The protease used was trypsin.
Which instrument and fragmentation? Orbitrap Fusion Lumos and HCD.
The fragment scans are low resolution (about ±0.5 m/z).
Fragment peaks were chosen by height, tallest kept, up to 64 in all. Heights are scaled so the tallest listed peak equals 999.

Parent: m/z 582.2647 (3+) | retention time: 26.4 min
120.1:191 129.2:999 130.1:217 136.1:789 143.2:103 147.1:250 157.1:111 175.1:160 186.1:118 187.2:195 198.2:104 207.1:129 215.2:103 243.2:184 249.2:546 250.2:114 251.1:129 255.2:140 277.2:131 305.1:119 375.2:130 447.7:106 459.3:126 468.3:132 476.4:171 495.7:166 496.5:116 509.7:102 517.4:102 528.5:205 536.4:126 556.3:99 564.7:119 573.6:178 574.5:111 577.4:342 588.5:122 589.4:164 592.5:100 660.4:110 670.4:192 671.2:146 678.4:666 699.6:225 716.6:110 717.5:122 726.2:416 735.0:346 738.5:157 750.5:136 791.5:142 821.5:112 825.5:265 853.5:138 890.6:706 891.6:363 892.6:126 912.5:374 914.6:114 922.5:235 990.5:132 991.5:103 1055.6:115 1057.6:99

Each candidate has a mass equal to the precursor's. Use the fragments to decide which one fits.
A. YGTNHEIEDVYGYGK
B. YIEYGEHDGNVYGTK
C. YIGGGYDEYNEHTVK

Candidate B, YIEYGEHDGNVYGTK.

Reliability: firm, 99%
Annotated peaks: 129.2 -> y1-H2O+, 136.1 -> Y immonium, 147.1 -> y1+, 249.2 -> a2+, 277.2 -> b2+, 305.1 -> y3+, 468.3 -> y4+, 670.4 -> y12++, 735.0 -> y13++, 738.5 -> y7+, 853.5 -> y8+, 990.5 -> y9+, 991.5 -> y9+ 13C